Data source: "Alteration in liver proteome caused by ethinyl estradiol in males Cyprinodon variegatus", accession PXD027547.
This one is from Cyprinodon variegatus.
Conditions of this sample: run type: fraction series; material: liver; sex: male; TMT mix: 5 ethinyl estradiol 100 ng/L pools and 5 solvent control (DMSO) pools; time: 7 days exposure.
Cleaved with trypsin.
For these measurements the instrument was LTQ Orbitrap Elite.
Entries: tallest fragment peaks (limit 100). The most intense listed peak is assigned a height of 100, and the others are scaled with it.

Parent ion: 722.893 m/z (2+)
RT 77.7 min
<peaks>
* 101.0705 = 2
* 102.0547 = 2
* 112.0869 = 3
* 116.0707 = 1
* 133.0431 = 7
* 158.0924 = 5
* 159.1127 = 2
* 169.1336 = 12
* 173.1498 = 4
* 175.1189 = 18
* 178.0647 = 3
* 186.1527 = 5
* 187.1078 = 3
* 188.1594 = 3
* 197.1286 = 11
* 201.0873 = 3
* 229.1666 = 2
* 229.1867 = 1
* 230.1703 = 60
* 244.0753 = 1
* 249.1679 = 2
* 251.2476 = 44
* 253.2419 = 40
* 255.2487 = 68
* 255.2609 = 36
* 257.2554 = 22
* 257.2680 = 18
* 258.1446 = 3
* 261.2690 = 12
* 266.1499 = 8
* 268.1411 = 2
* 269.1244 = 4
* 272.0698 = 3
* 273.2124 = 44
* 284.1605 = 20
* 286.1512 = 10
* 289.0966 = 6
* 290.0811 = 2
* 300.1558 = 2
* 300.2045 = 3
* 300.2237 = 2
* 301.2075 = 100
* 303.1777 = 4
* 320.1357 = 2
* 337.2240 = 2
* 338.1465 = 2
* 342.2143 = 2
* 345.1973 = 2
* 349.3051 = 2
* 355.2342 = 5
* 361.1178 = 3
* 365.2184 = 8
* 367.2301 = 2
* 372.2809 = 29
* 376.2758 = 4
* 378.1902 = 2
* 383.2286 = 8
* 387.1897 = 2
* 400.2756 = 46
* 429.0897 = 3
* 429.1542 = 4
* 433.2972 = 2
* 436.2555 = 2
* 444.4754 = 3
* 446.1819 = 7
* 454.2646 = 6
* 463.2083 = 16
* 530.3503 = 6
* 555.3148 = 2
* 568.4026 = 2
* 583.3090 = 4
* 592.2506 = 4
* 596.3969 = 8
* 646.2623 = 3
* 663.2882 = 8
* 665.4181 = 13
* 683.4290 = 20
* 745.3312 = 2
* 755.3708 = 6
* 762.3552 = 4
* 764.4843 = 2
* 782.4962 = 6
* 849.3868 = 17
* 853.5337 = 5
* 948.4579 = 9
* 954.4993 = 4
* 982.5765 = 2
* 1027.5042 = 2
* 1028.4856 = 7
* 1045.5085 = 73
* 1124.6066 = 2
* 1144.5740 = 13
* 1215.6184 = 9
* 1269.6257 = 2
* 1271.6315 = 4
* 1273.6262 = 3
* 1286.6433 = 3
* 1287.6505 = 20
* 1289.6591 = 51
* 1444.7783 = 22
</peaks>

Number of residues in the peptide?
Residues: 11.

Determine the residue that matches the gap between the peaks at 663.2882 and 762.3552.
With a residue mass of 99.0684, valine (V) matches the gap of 99.0670.

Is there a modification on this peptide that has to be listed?
Yes, modified as follows: a TMT 6/10/11-plex tag on the N-terminus and carbamidomethylation on C9.

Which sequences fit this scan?
- (tmt)-AVPVSVAEC(cam)QR | 99%

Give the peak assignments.
301.21 b1, 1045.51 y9, 230.17 tag ion, 400.28 b2, 273.21 a1, 372.28 a2, 1444.78 parent, 683.43 b5, 284.16 internal PVS, 175.12 y1, 849.39 y7, 463.21 y3, 1144.57 y10, 665.42 b5-H2O, 169.13 internal VP-CO, 197.13 internal VP, 286.15 y2-NH3, 948.46 y8, 596.40 b4, 383.23 internal VPVS, 266.15 internal PVS-H2O, 663.29 y5, 1028.49 y9-NH3, 133.04 imm(C(cam)), 446.18 y3-NH3, 454.26 internal PVSVA, 289.10 internal C(cam)Q, 782.50 b6, 853.53 b7, 158.09 y1-NH3, 303.18 y2, 583.31 internal PVSVAE, 762.36 y6, 592.25 y4, 272.07 internal EC(cam)-H2O, 646.26 y5-NH3, 201.09 internal AE, 187.11 internal VS, 361.12 internal AEC(cam), 258.14 internal SVA, 112.09 imm(R-NH3), 568.40 a4, 387.19 internal SVAE, 982.58 b8, 764.48 b6-H2O, 745.33 y6-NH3, 159.11 internal VS-CO, 1027.50 y9-H2O, 1124.61 b9-H2O, 102.05 imm(E), 300.16 internal VAE, 101.07 imm(Q), 290.08 internal EC(cam)

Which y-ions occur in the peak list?
y1, y2, y3, y4, y5, y6, y7, y8, y9 and y10.

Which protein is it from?
Mitochondrial amidoxime-reducing component 1-like (A0A3Q2DTL8), residues 63 to 73.

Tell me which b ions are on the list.
b1, b2, b4, b5, b6, b7 and b8.

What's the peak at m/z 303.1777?
mz=303.1777; ion=y2; description=the last 2 residues (QR), charge 1+